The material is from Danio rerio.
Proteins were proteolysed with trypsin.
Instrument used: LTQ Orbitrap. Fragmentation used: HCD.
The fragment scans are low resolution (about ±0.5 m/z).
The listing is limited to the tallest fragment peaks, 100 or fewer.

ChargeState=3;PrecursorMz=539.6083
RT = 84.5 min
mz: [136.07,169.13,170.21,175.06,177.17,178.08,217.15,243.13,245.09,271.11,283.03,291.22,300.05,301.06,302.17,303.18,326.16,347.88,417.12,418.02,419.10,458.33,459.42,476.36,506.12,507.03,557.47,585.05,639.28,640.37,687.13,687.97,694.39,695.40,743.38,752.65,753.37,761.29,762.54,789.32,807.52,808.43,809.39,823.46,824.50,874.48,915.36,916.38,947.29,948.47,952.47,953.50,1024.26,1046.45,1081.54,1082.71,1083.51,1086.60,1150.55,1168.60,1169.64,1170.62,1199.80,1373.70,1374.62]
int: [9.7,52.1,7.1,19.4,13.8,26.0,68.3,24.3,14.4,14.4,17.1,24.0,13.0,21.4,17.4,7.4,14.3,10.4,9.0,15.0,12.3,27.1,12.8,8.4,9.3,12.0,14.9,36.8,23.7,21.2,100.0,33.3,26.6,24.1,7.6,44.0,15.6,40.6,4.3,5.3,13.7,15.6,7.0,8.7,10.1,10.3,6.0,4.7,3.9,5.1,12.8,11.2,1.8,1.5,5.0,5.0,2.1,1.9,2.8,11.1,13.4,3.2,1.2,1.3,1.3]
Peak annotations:
y(12)(2+): 687.13
a(2): 217.15
y(13)(2+): 752.65
y(10)(2+): 585.05
y(4): 458.33
y(6): 694.39
y(1): 175.06
y(5): 557.47
y(2)-17: 271.11
b(2): 245.09
y(8): 952.47
y(10): 1168.60
y(6)(2+): 347.88
y(7): 823.46
y(13)-18(2+): 743.38
y(9): 1081.54
y(10)-18: 1150.55
Potential peptides:
* IMGFSEEEHVGLLR: high
Molecular formula: C71H113N19O22S
Calculated monoisotopic mass: 1615.8028 Da
Explained intensity: 41%
Backbone bonds with an ion: 10 of 13
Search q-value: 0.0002
Source protein: Myosin-9 isoform X1 (myh9b, A0AC58J082)
Protein positions: 333-346
Observed mass: 1615.803 Da
Residues whose order the peaks leave open: G3-F4, G11-L13